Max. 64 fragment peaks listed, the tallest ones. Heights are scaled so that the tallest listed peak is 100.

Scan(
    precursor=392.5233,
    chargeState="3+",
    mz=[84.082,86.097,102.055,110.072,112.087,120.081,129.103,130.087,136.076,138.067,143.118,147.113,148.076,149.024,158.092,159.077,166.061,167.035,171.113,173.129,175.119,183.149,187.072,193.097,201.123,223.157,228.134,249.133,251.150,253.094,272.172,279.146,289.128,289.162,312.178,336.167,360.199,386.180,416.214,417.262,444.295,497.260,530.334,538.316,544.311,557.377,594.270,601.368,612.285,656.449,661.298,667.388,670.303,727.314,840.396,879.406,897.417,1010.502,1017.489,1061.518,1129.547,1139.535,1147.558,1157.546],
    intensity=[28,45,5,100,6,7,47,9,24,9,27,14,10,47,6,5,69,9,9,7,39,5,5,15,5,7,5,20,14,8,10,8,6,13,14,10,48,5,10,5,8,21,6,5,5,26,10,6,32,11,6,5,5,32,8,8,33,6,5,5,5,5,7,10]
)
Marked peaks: 175.119: y1, 289.162: y2, 360.199: y3, 497.260: y4, 249.133: y4²⁺, 612.285: y5, 727.314: y6, 840.396: y7, 897.417: y8, 1010.502: y9, 166.061: b1, 279.146: b2, 336.167: b3, 158.092: y1-NH3, 594.270: y5-H2O, 879.406: y8-H2O, 661.298: b6-H2O, 138.067: a1, 251.150: a2, 143.118: internal LG-CO, 171.113: internal LG, 253.094: internal DH, 86.097: Imm-L/I, 110.072: Imm-H, 112.087: Imm-R-NH3
Matches: {"(fo)-HLGLDDHANR": "highly likely, 90%"}
Chemical formula: C48H74N18O17
From protein: Isocitrate dehydrogenase [NAD] subunit 1, mitochondrial (SMACR_01458, A0A8S8ZN47)
Protein positions: 336-345
Measured neutral mass: 1174.548 Da
Residues whose order the peaks leave open: none

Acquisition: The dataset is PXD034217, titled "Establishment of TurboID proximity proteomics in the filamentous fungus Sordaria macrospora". Sample: Sordaria macrospora. Sample details: material: mycelium; medium: Sordaria Westergaard's medium with 50 nM biotin and 40 mg/L arginine; time: 4 days growth; treatment: biotin boost 10 µM, 30 min; extract: biotin affinity purification (Strep-Tactin). The protease here was trypsin. Spectra were acquired on Q Exactive HF. Charge deconvolution was applied to those fragments whose charge was readable.